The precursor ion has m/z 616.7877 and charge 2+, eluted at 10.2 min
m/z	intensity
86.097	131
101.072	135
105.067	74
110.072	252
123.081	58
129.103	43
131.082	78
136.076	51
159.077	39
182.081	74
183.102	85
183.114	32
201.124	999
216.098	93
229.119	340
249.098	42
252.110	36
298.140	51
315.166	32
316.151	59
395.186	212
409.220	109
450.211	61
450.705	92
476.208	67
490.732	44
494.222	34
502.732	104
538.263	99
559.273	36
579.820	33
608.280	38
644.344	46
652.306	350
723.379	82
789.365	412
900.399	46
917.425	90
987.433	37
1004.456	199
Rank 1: DLSQHNERAY
Conf.: high
Not ruled out: n/a
Mods: none
Monoisotopic mass: 1231.5582 Da
Mass error: +2.2 ppm
Share of listed intensity explained: 85%
Bond coverage: 9 of 9
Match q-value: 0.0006
Source protein: Ammonium transporter (amtB, A0A0K2G9S4)
Location: 452-461
Residues whose order the peaks leave open: none
Fragment annotation:
y1	182.08
y3	409.22
y4	538.26
y5	652.31
y6	789.37
y6²⁺	395.19
y7	917.43
y8	1004.46
y8²⁺	502.73
y9²⁺	559.27
b2	229.12
b3	316.15
b8²⁺	490.73
y7-NH3	900.40
y7-H2O²⁺	450.21
y7-NH3²⁺	450.71
y8-NH3	987.43
y8-NH3²⁺	494.22
b3-H2O	298.14
a2	201.12
p-NH3²⁺	608.28
internal SQ	216.10
internal HN	252.11
imm(L/I)	86.10
imm(Q)	101.07
imm(H)	110.07
imm(Y)	136.08

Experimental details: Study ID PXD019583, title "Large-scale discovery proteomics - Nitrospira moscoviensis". Species of origin: Nitrospira moscoviensis. Sample details: strain: M-1; genome: NZ_CP011801.1; material: cells; medium: NOB mineral salts medium with nitrite; setting: membrane bioreactor, steady state; extract: membrane protein fraction (DDM solubilised). The enzyme used for digestion was chymotrypsin. Tandem mass spectra were obtained on Q Exactive.